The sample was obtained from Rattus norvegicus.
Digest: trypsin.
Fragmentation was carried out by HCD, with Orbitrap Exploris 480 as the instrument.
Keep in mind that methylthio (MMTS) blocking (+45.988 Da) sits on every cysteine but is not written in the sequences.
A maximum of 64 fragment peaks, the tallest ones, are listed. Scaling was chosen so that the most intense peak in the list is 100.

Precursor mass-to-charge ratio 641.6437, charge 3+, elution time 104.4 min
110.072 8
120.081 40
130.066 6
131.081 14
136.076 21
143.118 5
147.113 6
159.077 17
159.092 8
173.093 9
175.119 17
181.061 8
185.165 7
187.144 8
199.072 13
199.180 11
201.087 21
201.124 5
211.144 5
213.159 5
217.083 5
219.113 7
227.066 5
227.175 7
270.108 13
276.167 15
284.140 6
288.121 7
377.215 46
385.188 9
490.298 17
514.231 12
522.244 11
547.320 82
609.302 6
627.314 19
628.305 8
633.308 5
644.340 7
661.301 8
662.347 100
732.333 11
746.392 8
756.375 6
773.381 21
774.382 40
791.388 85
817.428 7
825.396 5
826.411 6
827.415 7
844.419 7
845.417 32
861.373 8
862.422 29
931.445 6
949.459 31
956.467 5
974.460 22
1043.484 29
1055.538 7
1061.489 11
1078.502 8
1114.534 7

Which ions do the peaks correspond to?
* 120.08 = immonium F
* 131.08 = int SA-CO
* 159.08 = int SA
* 159.09 = immonium W
* 173.09 = int AE-CO
* 175.12 = y1
* 199.07 = int ES-H2O
* 201.09 = int AE
* 211.14 = b2
* 217.08 = int ES
* 219.11 = int FA
* 270.11 = int AES-H2O
* 276.17 = y2
* 284.14 = int PW
* 288.12 = int AES
* 377.22 = y3
* 385.19 = int PWT
* 490.30 = y4
* 514.23 = int PWTE
* 547.32 = y5
* 609.30 = b5-H2O
* 627.31 = b5
* 644.34 = y6-H2O
* 661.30 = int PWTEF
* 662.35 = y6
* 732.33 = int PWTEFA
* 746.39 = a6
* 756.38 = b6-H2O
* 773.38 = y7-H2O
* 774.38 = b6
* 791.39 = y7
* 817.43 = a7
* 827.42 = b7-H2O
* 844.42 = y8-H2O
* 845.42 = b7
* 862.42 = y8
* 931.45 = y9-H2O
* 949.46 = y9
* 974.46 = b8
* 1043.48 = b9-H2O
* 1061.49 = b9
* 1078.50 = y10

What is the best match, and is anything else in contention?
- LPWTEFAESAEDGLTTR, near certain, 99%

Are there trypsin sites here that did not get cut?
Missed cleavages: none.

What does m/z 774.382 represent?
It is b6 at m/z 774.382: the first 6 residues (LPWTEF), charge 1+.

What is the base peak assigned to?
The peak at m/z 662.347 belongs to y6, i.e. the last 6 residues (DGLTTR), charge 1+.